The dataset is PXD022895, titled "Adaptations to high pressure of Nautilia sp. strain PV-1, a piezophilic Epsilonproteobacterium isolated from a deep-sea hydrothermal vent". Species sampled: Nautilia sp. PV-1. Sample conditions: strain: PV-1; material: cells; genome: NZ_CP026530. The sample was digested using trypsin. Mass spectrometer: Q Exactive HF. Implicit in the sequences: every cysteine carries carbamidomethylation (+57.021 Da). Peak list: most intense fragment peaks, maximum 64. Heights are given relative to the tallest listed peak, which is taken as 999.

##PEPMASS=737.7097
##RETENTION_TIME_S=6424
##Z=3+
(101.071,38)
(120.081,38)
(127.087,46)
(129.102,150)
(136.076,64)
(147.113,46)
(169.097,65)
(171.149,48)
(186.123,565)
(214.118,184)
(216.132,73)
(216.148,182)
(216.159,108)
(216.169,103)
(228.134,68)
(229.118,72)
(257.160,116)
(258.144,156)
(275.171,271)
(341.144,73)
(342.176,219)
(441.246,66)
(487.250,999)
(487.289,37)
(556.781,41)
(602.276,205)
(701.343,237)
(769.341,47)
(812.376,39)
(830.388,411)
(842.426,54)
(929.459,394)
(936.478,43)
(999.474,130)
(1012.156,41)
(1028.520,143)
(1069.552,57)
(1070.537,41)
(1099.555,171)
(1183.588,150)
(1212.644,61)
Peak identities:
147.113	y1
275.171	y2
487.250	y4
602.276	y5
701.343	y6
830.388	y7
929.459	y8
1028.520	y9
1099.555	y10
1212.644	y11
214.118	b2
342.176	b3
441.246	b4
999.474	b9
556.781	b10^2
1183.588	b11
129.102	y1-H2O
257.160	y2-H2O
258.144	y2-NH3
812.376	y7-H2O
186.123	a2
228.134	internal-VQ
229.118	internal-VE
341.144	internal-PDQ
101.071	Q immonium
Best candidate: NVQVDEDKALAVVEVDPDQK
Posterior probability: 0.99
Formula: C94H155N25O36
Mass error: +0.3 ppm
Matched intensity: 83%
Bonds covered: 13 of 19
Source protein: Transcription termination/antitermination protein NusA (nusA, B9L7T5)
Stretches of unproven order: N1-V2, D5-A9, P17-D18